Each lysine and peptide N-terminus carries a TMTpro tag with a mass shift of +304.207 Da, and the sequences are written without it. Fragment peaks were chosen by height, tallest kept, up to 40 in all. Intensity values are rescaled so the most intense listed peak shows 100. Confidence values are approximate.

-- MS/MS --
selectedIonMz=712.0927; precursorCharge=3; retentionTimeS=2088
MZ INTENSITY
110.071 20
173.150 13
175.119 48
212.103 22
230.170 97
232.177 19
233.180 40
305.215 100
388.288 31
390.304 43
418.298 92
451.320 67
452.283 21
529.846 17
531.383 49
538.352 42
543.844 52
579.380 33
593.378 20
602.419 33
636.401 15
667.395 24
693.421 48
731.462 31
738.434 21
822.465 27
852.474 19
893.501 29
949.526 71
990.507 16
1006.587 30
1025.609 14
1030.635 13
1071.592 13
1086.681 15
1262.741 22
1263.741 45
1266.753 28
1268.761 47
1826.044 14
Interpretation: FKTTVPNAESK
Estimated probability: 99%
Mods: only the fixed ones; Share of listed intensity explained: 32%; Bond coverage: 8 of 10; Species: Homo sapiens; Precursor neutral mass: 2133.256 Da; Residues whose order the peaks leave open: K2-T4
What each peak is:
intact tag 305.22
y1 451.32
b1 452.28
y2 538.35
b4++ 543.84
b5++ 593.38
y3 667.40
y4 738.43
y5 852.47
y6 949.53
b4 1086.68

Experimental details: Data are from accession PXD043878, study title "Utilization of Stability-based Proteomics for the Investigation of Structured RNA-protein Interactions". The sample derives from Homo sapiens. Recorded for this sample: strain: LNCaP; material: nuclear lysate. The proteins were cleaved with trypsin. Tandem mass spectra were obtained on Orbitrap Exploris 480 by means of HCD fragmentation.